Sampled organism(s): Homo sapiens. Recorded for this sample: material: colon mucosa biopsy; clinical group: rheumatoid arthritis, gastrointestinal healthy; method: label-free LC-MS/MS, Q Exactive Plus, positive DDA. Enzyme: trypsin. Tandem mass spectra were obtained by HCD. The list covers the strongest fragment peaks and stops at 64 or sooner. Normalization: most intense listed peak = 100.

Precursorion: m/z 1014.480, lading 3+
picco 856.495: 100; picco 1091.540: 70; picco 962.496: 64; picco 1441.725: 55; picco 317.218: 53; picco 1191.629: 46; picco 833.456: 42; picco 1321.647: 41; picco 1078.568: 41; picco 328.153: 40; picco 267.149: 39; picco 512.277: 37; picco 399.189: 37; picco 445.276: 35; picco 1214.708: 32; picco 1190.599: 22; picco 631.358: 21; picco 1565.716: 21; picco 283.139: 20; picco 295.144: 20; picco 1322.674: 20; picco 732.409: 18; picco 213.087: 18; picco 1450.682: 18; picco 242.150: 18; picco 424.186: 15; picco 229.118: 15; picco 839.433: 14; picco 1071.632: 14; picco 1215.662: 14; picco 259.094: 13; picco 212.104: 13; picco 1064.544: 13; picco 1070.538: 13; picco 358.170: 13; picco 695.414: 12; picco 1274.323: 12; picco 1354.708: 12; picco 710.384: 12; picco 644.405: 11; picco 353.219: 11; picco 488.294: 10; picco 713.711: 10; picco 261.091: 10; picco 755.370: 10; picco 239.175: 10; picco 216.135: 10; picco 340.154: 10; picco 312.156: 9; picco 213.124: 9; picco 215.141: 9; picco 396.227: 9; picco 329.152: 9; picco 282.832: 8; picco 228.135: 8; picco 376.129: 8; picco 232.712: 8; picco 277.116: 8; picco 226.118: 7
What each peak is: 317.22 (y3 +GLK), 445.28 (y4 +Q), 631.36 (y5 +W), 732.41 (y6 +T), 833.46 (y7 +T), 962.50 (y8 +E), 1091.54 (y9 +E), 1190.60 (y10 +V), 1321.65 (y11 +M), 1450.68 (y12 +E), 295.14 (b2 +FF), 424.19 (b3 +E), 267.15 (a2), 358.17 (int(KND))
Candidate sequences:
  FFEEVNDPAKNDALEMVEETTWQGLK at M+1, 0.35
  FFEEVN[+0.9840]DPAKNDALEMVEETTWQGLK, 0.30
  FFEEVNDPAKN[+0.9840]DALEMVEETTWQGLK, 0.25
Protein: Very long-chain specific acyl-CoA dehydrogenase, mitochondrial (ACADVL, P49748) | Taxon: Homo sapiens